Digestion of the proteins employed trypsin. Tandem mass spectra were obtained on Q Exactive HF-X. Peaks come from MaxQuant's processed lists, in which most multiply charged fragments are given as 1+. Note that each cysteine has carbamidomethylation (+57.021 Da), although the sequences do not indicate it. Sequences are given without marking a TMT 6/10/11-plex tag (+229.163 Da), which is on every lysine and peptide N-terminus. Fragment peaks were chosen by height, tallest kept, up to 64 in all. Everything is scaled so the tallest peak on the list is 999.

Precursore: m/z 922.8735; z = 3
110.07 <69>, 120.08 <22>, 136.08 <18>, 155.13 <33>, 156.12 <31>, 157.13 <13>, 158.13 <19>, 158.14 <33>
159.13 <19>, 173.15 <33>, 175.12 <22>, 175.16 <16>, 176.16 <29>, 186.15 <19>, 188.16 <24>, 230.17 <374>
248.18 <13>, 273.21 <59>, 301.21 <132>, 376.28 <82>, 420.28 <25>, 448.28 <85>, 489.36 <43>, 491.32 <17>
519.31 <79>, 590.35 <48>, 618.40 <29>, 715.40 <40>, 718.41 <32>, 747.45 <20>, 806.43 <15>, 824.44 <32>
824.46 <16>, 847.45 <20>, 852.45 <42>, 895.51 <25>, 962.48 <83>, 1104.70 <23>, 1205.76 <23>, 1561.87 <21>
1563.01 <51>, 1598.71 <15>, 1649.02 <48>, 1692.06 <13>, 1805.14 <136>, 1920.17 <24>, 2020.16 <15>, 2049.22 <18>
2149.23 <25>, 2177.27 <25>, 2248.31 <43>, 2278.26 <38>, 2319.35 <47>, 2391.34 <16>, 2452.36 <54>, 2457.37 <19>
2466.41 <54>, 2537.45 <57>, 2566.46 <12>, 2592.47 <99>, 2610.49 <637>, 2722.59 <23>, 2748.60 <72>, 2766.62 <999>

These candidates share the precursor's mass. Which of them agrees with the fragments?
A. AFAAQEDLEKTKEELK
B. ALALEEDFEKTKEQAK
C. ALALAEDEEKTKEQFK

It's A: AFAAQEDLEKTKEELK. In terms of matched b and y ions, the counts are 27 for A, 5 for B and 4 for C.

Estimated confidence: very strong, 99%
Fragment ions: 2766.62 = precursor+, 230.17 = tag ion, 1805.14 = y9+, 301.21 = b1+, 448.28 = b2+, 962.48 = b7+, 376.28 = y1+, 519.31 = b3+, 273.21 = a1+, 2466.41 = y15+, 1563.01 = y7+, 590.35 = b4+, 2319.35 = y14+, 489.36 = y2+, 2248.31 = y13+, 2278.26 = b14+, 718.41 = b5+, 618.40 = y3+, 2177.27 = y12+, 2149.23 = b13+, 420.28 = a2+, 1920.17 = y10+, 1104.70 = y5+, 1205.76 = y6+, 120.08 = imm. F, 1561.87 = b10+, 747.45 = y4+, 847.45 = b6+, 2049.22 = y11+, 491.32 = a3+, 2391.34 = b15+, 2020.16 = b12+, 1692.06 = y8+